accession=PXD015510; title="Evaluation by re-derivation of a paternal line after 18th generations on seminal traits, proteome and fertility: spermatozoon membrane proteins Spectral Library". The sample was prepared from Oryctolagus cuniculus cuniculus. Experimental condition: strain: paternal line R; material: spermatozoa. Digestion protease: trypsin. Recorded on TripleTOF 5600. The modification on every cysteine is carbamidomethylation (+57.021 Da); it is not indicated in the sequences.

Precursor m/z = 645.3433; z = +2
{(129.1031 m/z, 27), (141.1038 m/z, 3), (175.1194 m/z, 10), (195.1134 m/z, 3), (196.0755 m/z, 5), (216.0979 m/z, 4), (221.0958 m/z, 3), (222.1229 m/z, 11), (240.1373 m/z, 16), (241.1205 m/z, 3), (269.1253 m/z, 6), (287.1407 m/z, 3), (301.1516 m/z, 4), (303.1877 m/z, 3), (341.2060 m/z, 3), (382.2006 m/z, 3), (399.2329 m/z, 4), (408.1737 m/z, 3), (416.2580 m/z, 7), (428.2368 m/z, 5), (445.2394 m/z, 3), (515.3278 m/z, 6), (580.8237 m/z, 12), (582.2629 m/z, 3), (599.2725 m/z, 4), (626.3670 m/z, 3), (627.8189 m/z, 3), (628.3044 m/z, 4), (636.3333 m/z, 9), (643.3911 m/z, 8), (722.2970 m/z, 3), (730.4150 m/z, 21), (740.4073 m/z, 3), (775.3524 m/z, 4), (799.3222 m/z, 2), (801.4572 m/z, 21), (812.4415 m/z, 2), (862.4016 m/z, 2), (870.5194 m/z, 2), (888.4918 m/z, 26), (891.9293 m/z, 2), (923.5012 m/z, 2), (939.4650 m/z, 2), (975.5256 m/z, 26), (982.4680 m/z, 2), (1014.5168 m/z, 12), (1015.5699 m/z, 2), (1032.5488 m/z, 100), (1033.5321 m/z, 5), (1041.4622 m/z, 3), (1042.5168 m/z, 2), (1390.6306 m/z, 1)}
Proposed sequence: EKGSSASQVLQR (99%)
Chemical formula: C52H92N18O20; Calculated mass: 1288.6735 Da; Precursor mass error: -1.1 ppm; Bonds covered: 10 of 11; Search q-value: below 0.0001; Neutral mass: 1288.672 Da
Peak identities:
| m/z | ion |
|---|---|
| 175.12 | y1+ |
| 216.10 | int(SQ) |
| 240.14 | b2-H2O+ |
| 241.12 | b2-NH3+ |
| 399.23 | y3-NH3+ |
| 416.26 | y3+ |
| 515.33 | y4+ |
| 580.82 | y11++ |
| 626.37 | y5-NH3+ |
| 636.33 | precursor-H2O++ |
| 643.39 | y5+ |
| 730.42 | y6+ |
| 775.35 | b8+ |
| 801.46 | y7+ |
| 888.49 | y8+ |
| 975.53 | y9+ |
| 1032.55 | y10+ |